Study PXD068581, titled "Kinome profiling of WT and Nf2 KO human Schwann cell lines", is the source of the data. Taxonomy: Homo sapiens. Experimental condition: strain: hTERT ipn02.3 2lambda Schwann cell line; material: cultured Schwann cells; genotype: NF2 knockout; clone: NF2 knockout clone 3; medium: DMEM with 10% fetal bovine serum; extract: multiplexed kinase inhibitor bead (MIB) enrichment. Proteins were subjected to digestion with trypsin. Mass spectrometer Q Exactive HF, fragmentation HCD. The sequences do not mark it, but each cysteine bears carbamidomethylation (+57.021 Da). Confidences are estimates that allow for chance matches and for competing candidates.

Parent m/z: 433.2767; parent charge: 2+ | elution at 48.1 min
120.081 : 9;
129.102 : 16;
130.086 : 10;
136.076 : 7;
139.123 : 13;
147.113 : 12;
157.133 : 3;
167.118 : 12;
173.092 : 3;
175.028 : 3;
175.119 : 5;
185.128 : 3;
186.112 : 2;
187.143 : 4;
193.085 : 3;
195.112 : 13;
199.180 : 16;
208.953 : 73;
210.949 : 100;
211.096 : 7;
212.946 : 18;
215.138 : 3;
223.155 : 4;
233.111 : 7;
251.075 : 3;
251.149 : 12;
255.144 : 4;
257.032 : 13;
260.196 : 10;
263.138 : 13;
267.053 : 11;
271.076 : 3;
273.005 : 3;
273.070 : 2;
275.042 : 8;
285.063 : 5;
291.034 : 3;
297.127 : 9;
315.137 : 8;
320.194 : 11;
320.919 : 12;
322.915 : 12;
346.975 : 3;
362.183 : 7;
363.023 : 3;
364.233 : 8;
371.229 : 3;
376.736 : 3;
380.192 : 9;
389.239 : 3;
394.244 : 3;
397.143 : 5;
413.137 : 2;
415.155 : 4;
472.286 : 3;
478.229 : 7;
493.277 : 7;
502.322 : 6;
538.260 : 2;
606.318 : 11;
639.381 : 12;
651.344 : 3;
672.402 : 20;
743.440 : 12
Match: LIHLEIK, probability 99%
Mods: none | Theoretical neutral mass: 864.5433 Da | Error: -5.1 ppm | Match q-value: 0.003 | Observed mass: 864.539 Da | Order taken from the database: none
Annotation: [(147.11, "y1"), (260.20, "y2"), (389.24, "y3"), (502.32, "y4"), (639.38, "y5"), (320.19, "y5^2+"), (376.74, "y6^2+"), (364.23, "b3"), (129.10, "y1-H2O"), (130.09, "y1-NH3"), (371.23, "y3-H2O"), (199.18, "a2")]